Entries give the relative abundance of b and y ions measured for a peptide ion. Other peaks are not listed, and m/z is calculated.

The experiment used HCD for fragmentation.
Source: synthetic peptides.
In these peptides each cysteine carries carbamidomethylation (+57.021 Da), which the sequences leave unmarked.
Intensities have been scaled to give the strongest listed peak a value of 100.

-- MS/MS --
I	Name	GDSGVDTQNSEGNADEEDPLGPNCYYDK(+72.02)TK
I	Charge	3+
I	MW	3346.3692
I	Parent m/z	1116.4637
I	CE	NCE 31
147.113	27% "y1"
248.160	48% "y2"
260.088	7% "b3"
317.109	18% "b4"
416.178	39% "b5"
448.277	38% "y3"
531.205	22% "b6"
563.304	67% "y4"
632.252	36% "b7"
659.293	89% "y10^2"
726.367	57% "y5"
760.311	30% "b8"
874.354	8% "b9"
889.430	49% "y6"
961.386	1% "b10"
1090.428	7% "b11"
1194.003	8% "y20^2"
1237.519	1% "y21^2"
1261.493	1% "b13"
1317.578	100% "y10"
1332.530	6% "b14"
1430.662	2% "y11"
1447.557	12% "b15"
1820.669	8% "b18"

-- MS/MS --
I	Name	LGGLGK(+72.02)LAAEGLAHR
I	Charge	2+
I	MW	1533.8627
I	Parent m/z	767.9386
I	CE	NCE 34
171.113	16% "b2"
175.119	100% "y1"
228.134	69% "b3"
312.178	50% "y2"
341.218	60% "b4"
398.240	78% "b5"
553.320	77% "y5"

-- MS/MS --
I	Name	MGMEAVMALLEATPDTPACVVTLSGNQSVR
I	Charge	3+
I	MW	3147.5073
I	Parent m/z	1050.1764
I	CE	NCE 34
175.119	62% "y1"
619.258	15% "b6"
660.340	53% "y12^2"
660.342	53% "y6"
747.374	100% "y7"
821.335	18% "b8"
860.458	40% "y8"
934.419	21% "b9"
961.506	88% "y9"
1060.575	66% "y10"
1159.643	30% "y11"
1319.674	14% "y12"
1800.891	18% "y17"

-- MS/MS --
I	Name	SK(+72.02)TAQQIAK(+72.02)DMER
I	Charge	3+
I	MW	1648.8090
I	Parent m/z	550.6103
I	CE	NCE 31
175.119	71% "y1"
288.155	38% "b2"
294.653	26% "b5^2"
304.162	9% "y2"
358.682	7% "b6^2"
375.676	12% "y5^2"
389.203	20% "b3"
415.224	9% "b7^2"
435.202	26% "y3"
450.743	6% "b8^2"
460.240	20% "b4"
467.737	4% "y7^2"
531.766	1% "y8^2"
550.801	100% "b9^2"
588.299	19% "b5"
608.314	3% "b10^2"
673.835	3% "b11^2"
716.357	7% "b6"
738.356	1% "b12^2"
750.345	25% "y5"
821.382	78% "y6"
829.441	12% "b7"
934.466	12% "y7"
1062.525	2% "y8"

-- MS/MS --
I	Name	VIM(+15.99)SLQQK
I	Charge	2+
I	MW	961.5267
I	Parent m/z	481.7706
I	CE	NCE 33
147.113	3% "y1"
213.160	100% "b2"
275.171	24% "y2"
750.381	77% "y6"
863.466	4% "y7"

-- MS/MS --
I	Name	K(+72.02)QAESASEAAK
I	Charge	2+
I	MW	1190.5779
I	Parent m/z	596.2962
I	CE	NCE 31
147.113	23% "y1"
218.150	77% "y2"
289.187	6% "y3"
329.182	42% "b2"
400.219	15% "b3"
418.230	5% "y4"
487.725	20% "b9^2"
505.262	13% "y5"
529.262	12% "b4"
576.299	7% "y6"
616.294	2% "b5"
663.331	10% "y7"
687.331	3% "b6"
774.363	3% "b7"
792.373	10% "y8"
863.411	100% "y9"
903.405	1% "b8"
974.443	11% "b9"
991.469	28% "y10"

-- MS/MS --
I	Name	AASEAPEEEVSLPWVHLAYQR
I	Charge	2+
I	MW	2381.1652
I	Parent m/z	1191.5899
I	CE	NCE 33
143.081	26% "b2"
175.119	30% "y1"
230.114	6% "b3"
303.178	6% "y2"
359.156	14% "b4"
430.193	5% "b5"
466.241	11% "y3"
537.278	24% "y4"
650.362	15% "y5"
787.421	41% "y6"
886.489	11% "y7"
914.374	6% "b9"
1072.569	6% "y8"
1169.621	100% "y9"
1282.705	11% "y10"
1369.738	28% "y11"
1468.806	11% "y12"
1597.849	5% "y13"
1952.986	7% "y16"

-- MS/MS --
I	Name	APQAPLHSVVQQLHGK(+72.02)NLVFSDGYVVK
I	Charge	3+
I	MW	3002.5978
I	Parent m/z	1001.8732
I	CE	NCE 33
147.113	41% "y1"
169.097	16% "b2"
173.128	4% "y3^2"
246.181	68% "y2"
297.156	72% "b3"
345.250	26% "y3"
368.193	73% "b4"
465.246	4% "b5"
508.313	10% "y4"
564.812	6% "b11^2"
565.334	58% "y5"
578.330	15% "b6"
628.841	10% "b12^2"
680.361	10% "y6"
715.389	25% "b7"
753.912	14% "b14^2"
767.393	28% "y7"
782.423	8% "b15^2"
802.421	9% "b8"
817.930	22% "y14^2"
874.473	9% "y15^2"
882.481	12% "b16^2"
901.489	10% "b9"
914.462	45% "y8"
939.503	28% "b17^2"
996.045	44% "b18^2"
1000.557	18% "b10"
1002.531	100% "y17^2"
1013.530	27% "y9"
1045.579	66% "b19^2"
1052.065	14% "y18^2"
1101.599	17% "y19^2"
1119.113	19% "b20^2"
1126.614	13% "y10"
1128.616	18% "b11"
1145.115	14% "y20^2"
1162.629	6% "b21^2"
1213.645	19% "y21^2"
1220.143	10% "b22^2"
1240.657	29% "y11"
1248.653	29% "b23^2"
1256.675	19% "b12"
1270.187	7% "y22^2"
1318.713	59% "y23^2"
1330.185	21% "b24^2"
1354.232	8% "y24^2"
1369.759	28% "b13"
1379.719	11% "b25^2"
1440.773	8% "y12"
1497.795	55% "y13"
1506.818	7% "b14"
1634.854	23% "y14"

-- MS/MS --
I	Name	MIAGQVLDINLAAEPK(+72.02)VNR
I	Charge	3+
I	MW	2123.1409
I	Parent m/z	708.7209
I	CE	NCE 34
175.119	11% "y1"
245.132	13% "b2"
289.162	7% "y2"
294.677	1% "y4^2"
316.169	4% "b3"
343.203	21% "y5^2"
373.190	1% "b4"
388.230	6% "y3"
501.249	7% "b5"
588.346	4% "y4"
600.317	13% "b6"
685.399	100% "y5"
713.401	5% "b7"
814.442	20% "y6"
828.428	18% "b8"
885.479	57% "y7"
941.512	8% "b9"
956.516	39% "y8"
1055.555	16% "b10"
1069.600	5% "y9"
1168.639	2% "b11"
1183.643	6% "y10"
1296.727	1% "y11"
1411.754	2% "y12"
1524.838	1% "y13"

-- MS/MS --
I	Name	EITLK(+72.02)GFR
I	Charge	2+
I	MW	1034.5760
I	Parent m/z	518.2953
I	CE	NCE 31
175.119	33% "y1"
243.134	19% "b2"
290.166	6% "y4^2"
322.187	6% "y2"
329.195	1% "b5^2"
344.182	9% "b3"
346.708	8% "y5^2"
379.209	74% "y3"
397.232	9% "y6^2"
579.325	79% "y4"
657.382	1% "b5"
692.409	34% "y5"
793.457	100% "y6"
906.541	2% "y7"

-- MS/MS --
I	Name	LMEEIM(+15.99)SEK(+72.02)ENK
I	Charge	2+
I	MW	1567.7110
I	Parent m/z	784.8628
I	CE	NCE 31
147.113	33% "y1"
245.132	100% "b2"
261.156	33% "y2"
374.174	28% "b3"
390.198	16% "y3"
477.216	8% "y7^2"
503.217	47% "b4"
533.758	18% "y8^2"
590.314	50% "y4"
598.279	3% "y9^2"
616.301	11% "b5"
719.357	37% "y5"
728.321	23% "y11^2"
806.389	78% "y6"
953.424	64% "y7"
1066.509	30% "y8"
1195.551	22% "y9"
1308.570	3% "b10"
1324.594	27% "y10"
1455.634	8% "y11"

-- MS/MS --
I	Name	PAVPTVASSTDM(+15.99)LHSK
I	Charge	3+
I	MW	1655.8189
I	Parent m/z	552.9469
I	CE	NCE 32
147.113	58% "y1"
169.097	100% "b2"
234.145	12% "y2"
268.166	33% "b3"
373.679	2% "y6^2"
466.266	33% "b5"
467.719	4% "y8^2"
484.288	4% "y4"
546.753	6% "y10^2"
565.334	17% "b6"
631.323	6% "y5"
636.372	3% "b7"
646.811	1% "y12^2"
695.338	17% "y13^2"
712.348	5% "b14^2"
723.404	2% "b8"
744.872	1% "y14^2"
746.350	18% "y6"
810.436	5% "b9"
847.398	12% "y7"
911.483	4% "b10"
934.430	11% "y8"
1021.462	15% "y9"
1092.499	21% "y10"
1191.567	5% "y11"
1292.615	1% "y12"
1389.668	1% "y13"

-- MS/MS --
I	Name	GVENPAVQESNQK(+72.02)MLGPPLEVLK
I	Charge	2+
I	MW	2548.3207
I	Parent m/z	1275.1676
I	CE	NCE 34
147.113	11% "y1"
157.097	76% "b2"
260.197	8% "y2"
286.140	100% "b3"
400.183	4% "b4"
497.235	40% "b5"
667.341	8% "b7"
1538.861	15% "y13"
1625.893	26% "y14"
1754.936	9% "y15"

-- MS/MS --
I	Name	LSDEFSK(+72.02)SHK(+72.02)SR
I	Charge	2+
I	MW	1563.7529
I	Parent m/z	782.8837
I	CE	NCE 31
175.119	43% "y1"
201.123	23% "b2"
262.151	48% "y2"
316.150	14% "b3"
443.741	8% "y6^2"
445.193	16% "b4"
462.267	30% "y3"
487.257	9% "y7^2"
560.791	18% "y8^2"
592.261	11% "b5"
599.326	59% "y4"
679.293	2% "b6"
682.826	45% "y10^2"
686.358	81% "y5"
726.342	67% "y11^2"
886.474	23% "y6"
966.441	2% "b8"
973.506	100% "y7"
1120.575	30% "y8"
1303.616	3% "b10"
1364.644	13% "y10"
1451.676	6% "y11"